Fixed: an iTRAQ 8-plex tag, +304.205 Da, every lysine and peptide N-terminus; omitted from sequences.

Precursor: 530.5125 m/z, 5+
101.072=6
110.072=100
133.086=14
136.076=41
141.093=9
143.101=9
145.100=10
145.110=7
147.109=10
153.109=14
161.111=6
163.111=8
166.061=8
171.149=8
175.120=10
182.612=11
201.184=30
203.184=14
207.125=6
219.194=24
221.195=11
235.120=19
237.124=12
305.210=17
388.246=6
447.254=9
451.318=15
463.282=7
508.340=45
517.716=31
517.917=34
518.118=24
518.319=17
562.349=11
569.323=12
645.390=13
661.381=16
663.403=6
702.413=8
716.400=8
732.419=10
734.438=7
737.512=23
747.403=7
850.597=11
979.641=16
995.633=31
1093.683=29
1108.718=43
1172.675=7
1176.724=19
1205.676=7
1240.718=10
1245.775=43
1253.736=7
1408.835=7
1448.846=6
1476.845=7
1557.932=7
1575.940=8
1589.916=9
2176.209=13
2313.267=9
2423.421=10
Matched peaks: y1 = 175.120; y5 = 995.633; y6 = 1108.718; y7 = 1245.775; y8 = 1408.835; b1 = 737.512; b2 = 850.597; b3 = 979.641; b4 = 1093.683; b5 = 1240.718; b5-CH4SO = 1176.724; b7-CH4SO = 1476.845; p-CH4SO^5 = 517.716; imm. Q = 101.072; imm. H = 110.072; imm. Y = 136.076; tag ion = 305.210; p-CH4SO^5 13C = 517.917; p-CH4SO^5 13C2 = 518.118; p-CH4SO^5 13C3 = 518.319
Possible peptides:
1) KLENM(+15.99)YHLFQLKR (near certain, 99%)
Monoisotopic mass: 2647.5400 Da
Mass error: -5.2 ppm
Explained intensity: 51%
Bond coverage: 9 of 12
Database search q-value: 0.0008
Protein match: Spectrin beta chain, erythrocytic (SPTB, P11277)
Protein positions: 1685-1697
Organism: Homo sapiens
Precursor neutral mass: 2647.526 Da

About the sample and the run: Species: Homo sapiens. Sample conditions: material: wound scraping; clinical group: neuropathic diabetic foot ulcer. Proteolytic enzyme: trypsin. Recorded on Q Exactive. The software merged each recognised isotope cluster into one peak at charge 1.